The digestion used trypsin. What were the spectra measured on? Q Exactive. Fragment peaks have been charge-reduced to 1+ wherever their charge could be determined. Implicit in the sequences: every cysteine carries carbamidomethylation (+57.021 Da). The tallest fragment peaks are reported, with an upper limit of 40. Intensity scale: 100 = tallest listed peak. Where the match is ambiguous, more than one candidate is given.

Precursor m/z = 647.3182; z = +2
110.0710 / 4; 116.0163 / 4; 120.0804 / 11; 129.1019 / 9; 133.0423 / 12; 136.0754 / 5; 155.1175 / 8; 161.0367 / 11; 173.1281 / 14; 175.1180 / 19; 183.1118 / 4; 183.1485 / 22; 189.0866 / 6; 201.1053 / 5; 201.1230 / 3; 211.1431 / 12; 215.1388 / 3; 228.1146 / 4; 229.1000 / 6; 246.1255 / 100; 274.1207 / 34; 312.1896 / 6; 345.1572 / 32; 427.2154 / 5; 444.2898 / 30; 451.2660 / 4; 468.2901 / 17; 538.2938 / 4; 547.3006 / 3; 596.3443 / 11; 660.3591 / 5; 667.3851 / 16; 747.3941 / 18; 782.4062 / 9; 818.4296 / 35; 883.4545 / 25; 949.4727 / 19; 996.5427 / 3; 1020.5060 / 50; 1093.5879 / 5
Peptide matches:
1) CIAMASTDGLVR 0.99
Matched intensity: 61%
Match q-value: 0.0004
Order taken from the database: C1-I2, T7-D8, G9-V11
Fragment matches: 133.0423 -> a1+, 175.1180 -> y1+, 189.0866 -> internal ST, 246.1255 -> a2+, 274.1207 -> b2+, 345.1572 -> b3+, 444.2898 -> y4+, 660.3591 -> y6+, 747.3941 -> y7+, 818.4296 -> y8+, 949.4727 -> y9+, 1020.5060 -> y10+